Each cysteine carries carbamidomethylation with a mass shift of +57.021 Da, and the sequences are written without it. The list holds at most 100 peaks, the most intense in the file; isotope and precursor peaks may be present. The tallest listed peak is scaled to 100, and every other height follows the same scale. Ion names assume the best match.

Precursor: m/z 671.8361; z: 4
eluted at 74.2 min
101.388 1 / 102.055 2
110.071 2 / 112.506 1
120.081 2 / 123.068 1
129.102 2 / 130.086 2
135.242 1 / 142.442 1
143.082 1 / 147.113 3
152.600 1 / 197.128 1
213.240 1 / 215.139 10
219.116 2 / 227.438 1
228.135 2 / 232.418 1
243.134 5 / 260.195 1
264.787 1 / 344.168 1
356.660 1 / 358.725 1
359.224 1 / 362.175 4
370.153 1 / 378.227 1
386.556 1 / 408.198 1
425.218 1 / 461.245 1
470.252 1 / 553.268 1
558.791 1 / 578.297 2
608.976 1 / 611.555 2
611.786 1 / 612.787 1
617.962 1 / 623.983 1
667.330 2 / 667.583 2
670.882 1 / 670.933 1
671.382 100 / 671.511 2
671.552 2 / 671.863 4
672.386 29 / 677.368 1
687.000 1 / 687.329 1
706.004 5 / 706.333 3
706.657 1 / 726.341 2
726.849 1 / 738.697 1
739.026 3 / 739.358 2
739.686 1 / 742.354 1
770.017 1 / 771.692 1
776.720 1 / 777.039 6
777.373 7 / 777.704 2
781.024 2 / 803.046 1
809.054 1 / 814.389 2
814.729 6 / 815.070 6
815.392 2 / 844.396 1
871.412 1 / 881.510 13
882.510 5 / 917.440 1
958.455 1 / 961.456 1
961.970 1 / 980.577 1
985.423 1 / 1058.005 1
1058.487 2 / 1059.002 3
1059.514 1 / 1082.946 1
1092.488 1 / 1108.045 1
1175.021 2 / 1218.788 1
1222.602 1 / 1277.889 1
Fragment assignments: 147.113 is y1+ +K; 260.195 is y2+ +L; 358.725 is y6++; 726.341 is y12++; 844.396 is y14++ +HV; 961.456 is y16++ +SF; 687.000 is y17+++ +H; 1058.487 is y18++ +G; 706.004 is y18+++; 1108.045 is y19++ +V; 739.026 is y19+++; 777.039 is y20+++ +N; 814.729 is y21+++ +I; 243.134 is b2+ +EI; 470.252 is b4+ +IN; 809.054 is b21+++; 129.102 is y1-H2O+; 130.086 is y1-NH3+; 558.791 is b10-H2O++; 102.055 is a1+; 215.139 is a2+; 667.330 is precursor-H2O++++; 667.583 is precursor-NH3++++; 228.135 is int. IN; 408.198 is int. NVGH; 110.071 is H immonium; 120.081 is F immonium; 359.224 is y6++ iso1; 687.329 is y17+++ iso1; 706.333 is y18+++ iso1; 726.849 is y12++ iso1; 739.358 is y19+++ iso1; 739.686 is y19+++ iso2; 777.373 is y20+++ iso1; 777.704 is y20+++ iso2; 815.070 is y21+++ iso1
Possible identities:
1. EIINVGHSFHVN[Deamidated]FEDNDNRSVLK | 0.50
2. EIINVGHSFHVNFEDN[Deamidated]DNRSVLK | 0.40
3. EIINVGHSFHVNFEDNDN[Deamidated]RSVLK | 0.05
The fragments leave the site open.
Observed mass: 2683.315 Da

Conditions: The sample originates from Homo sapiens. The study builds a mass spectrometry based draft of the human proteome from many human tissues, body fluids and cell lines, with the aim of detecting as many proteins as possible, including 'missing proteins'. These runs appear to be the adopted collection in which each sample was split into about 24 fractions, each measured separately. Proteins were cut into peptides with trypsin. Acquired with HCD fragmentation.